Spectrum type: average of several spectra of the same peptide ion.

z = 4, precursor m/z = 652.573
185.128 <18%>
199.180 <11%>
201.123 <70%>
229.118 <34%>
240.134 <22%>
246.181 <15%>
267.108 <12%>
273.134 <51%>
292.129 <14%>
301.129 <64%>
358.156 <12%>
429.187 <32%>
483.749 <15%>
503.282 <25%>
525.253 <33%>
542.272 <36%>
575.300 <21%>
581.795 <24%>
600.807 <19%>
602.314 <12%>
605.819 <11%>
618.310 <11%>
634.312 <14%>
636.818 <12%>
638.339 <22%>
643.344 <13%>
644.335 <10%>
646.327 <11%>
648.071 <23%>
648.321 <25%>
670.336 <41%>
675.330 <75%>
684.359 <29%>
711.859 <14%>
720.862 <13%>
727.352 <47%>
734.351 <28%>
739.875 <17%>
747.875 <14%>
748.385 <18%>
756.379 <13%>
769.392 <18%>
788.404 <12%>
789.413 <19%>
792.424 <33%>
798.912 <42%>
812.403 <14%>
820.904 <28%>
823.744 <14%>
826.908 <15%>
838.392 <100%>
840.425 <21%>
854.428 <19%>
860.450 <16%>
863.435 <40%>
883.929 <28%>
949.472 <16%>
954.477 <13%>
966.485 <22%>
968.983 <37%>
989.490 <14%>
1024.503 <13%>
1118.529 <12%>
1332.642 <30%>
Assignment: HYGALQGLNK(cm)AETAEKYGDEQVK
Assignment confidence: 0.99
PTMs: carboxymethylation on K10
Formula: C113H175N31O40
Calculated monoisotopic mass: 2606.2613 Da
Share of listed intensity explained: 45%
Order not fixed by the main ion series: H1-Y2, G3-A4, L8-N9, A11-E12, T13-E15, E20-Q21, V22-K23
Annotation:
185.128,int AL
246.181,y2+
273.134,a2+
292.129,int YGA
301.129,b2+
429.187,b4+
483.749,y8++
503.282,y4+
542.272,b5+
618.310,y5+
634.312,y11++
648.071,parent-H2O++++
648.321,parent-NH3++++
670.336,b6+
675.330,y6+
727.352,b7+
734.351,y13++
747.875,b14-H2O++
748.385,b14-H2O++ 13C
838.392,y7+
954.477,b9+
966.485,y8+
1024.503,y18-H2O++

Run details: The sample was sourced from Escherichia coli. Fragmentation used: HCD.